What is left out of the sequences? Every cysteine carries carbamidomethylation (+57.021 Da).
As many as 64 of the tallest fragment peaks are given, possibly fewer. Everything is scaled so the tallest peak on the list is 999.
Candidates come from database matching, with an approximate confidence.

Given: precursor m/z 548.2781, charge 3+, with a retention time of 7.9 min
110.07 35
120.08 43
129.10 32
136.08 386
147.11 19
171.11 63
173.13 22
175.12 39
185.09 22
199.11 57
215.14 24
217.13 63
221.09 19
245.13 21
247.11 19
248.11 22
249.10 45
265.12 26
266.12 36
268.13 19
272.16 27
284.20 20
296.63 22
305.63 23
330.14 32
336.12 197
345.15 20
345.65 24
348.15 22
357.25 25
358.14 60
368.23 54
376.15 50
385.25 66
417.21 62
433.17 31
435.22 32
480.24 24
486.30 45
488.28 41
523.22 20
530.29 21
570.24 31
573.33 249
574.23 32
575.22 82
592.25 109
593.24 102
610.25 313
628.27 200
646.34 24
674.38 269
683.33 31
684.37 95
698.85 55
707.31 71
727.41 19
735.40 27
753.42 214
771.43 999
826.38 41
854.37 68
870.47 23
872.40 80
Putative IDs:
1) QHSSTSPFPTSTPLR [firm]
Mods: none; Chemical formula: C71H111N21O24; Calculated mass: 1641.8111 Da; Mass error: +0.8 ppm; Explained intensity: 60%; Bonds covered: 8 of 14; Order taken from the database: Q1-H2, S3-S6, P7-F8, P13-L14
Ions assigned: 175.12 y1, 385.25 y3, 486.30 y4, 573.33 y5, 674.38 y6, 771.43 y7, 266.12 b2, 628.27 b6, 368.23 y3-NH3, 753.42 y7-H2O, 248.11 b2-H2O, 249.10 b2-NH3, 523.22 b5-H2O, 610.25 b6-H2O, 305.63 b6-H2O²⁺, 707.31 b7-H2O, 854.37 b8-H2O, 171.11 int(PT-CO), 185.09 int(SP), 199.11 int(PT), 217.13 int(PF-CO), 245.13 int(PF), 110.07 imm H, 120.08 imm F

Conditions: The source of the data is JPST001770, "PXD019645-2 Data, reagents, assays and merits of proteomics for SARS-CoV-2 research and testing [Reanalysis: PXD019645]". Proteolysis: trypsin. What were the spectra measured on? Orbitrap Fusion Lumos.